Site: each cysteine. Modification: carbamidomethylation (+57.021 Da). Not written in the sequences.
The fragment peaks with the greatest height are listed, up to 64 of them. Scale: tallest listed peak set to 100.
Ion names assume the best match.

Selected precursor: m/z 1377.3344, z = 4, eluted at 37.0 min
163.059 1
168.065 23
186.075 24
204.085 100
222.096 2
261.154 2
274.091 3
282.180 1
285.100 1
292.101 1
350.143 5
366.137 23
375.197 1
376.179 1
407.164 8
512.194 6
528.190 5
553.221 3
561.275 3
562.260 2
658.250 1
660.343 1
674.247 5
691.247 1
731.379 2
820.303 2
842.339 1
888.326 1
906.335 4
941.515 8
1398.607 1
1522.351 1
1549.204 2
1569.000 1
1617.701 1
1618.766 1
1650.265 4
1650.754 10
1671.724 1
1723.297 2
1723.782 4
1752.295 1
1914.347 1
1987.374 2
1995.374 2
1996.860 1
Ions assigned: no ion series assigned
Match: none found
Precursor neutral mass: 5505.308 Da

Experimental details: Peptides were generated by digestion with trypsin. The method of fragmentation was HCD.